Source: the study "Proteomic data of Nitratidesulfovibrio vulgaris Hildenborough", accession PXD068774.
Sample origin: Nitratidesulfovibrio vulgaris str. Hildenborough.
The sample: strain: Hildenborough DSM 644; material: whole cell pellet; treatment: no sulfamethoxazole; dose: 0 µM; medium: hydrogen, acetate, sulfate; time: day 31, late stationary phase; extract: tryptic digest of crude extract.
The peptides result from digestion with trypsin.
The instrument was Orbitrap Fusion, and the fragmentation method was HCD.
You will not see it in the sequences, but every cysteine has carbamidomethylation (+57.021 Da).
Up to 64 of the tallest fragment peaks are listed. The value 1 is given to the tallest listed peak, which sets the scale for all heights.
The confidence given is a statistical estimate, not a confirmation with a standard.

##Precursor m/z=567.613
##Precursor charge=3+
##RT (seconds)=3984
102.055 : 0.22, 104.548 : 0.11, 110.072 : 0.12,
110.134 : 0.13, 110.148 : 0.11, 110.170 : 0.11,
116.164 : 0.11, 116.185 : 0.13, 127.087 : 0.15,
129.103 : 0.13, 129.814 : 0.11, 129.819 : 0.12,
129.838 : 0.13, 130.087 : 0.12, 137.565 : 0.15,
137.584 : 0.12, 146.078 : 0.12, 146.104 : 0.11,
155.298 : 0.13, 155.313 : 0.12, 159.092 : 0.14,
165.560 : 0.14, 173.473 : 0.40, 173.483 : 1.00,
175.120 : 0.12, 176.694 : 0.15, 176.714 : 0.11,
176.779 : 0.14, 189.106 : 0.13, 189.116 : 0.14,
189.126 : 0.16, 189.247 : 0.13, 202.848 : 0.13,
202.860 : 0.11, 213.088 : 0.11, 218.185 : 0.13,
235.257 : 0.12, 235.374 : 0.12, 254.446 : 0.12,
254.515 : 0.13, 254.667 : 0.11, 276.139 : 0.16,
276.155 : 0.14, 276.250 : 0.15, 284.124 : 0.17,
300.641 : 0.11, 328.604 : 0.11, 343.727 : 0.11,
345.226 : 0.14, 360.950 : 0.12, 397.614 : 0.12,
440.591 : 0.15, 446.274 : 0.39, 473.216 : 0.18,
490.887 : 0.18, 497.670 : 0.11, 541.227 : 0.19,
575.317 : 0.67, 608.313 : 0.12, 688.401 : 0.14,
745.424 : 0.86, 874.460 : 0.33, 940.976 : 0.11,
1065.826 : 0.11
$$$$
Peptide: ASWGAPDAAEGIETGLR (99%)
Chemical formula: C73H113N21O26 | Share of listed intensity explained: 31% | Backbone bonds with an ion: 8 of 16 | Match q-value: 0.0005 | From protein: Membrane protein, putative (DVU_2485, Q728W7) | Organism: Nitratidesulfovibrio vulgaris | Measured neutral mass: 1699.817 Da | Residues whose order the peaks leave open: A1-A5, P6-A9, G15-L16
What each peak is: {"imm E": 102.055, "imm W": 159.092, "y1": 175.120, "int(APD)": 284.124, "y3": 345.226, "y4": 446.274, "b5": 473.216, "int(PDAAEG)": 541.227, "y5": 575.317, "y6": 688.401, "y7": 745.424, "y8": 874.460}